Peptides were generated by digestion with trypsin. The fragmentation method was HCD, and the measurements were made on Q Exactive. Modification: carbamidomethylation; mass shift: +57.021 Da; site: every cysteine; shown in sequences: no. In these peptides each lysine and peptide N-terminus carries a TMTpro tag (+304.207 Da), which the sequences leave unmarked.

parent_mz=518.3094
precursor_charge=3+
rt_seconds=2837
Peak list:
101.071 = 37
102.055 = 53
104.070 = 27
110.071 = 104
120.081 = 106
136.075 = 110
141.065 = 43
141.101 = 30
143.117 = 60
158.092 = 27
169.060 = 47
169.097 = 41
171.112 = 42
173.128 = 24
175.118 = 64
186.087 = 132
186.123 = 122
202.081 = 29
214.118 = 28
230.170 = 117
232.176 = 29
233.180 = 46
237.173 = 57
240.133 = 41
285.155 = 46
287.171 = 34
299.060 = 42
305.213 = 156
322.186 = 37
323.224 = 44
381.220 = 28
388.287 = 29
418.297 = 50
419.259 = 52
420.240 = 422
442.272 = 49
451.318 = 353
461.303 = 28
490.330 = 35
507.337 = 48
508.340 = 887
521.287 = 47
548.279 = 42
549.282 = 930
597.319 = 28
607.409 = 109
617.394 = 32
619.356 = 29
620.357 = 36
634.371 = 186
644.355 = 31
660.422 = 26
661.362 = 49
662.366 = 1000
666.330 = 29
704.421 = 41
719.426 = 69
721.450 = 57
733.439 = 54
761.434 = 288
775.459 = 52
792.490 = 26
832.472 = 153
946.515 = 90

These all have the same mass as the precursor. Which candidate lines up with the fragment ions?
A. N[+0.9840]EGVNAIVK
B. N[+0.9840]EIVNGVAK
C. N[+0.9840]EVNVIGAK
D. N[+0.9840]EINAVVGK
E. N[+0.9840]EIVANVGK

Pick E, N[+0.9840]EIVANVGK. b and y ions that find a matching peak: 3 for A, 6 for B, 3 for C, 7 for D and 11 for E.

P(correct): 0.99
Ion assignments:
mz,ion
102.06,imm E
143.12,internal VA-CO
158.09,internal AN-CO
171.11,internal VA
186.09,internal AN
186.12,internal NV-CO
214.12,internal NV
285.16,internal VAN
305.21,tag ion
420.24,b1
451.32,y1
490.33,y2-H2O
508.34,y2
521.29,a2
549.28,b2
607.41,y3
634.37,a3
644.36,b3-H2O
662.37,b3
704.42,y4-NH3
721.45,y4
733.44,a4
761.43,b4
775.46,y5-NH3
792.49,y5
832.47,b5
946.52,b6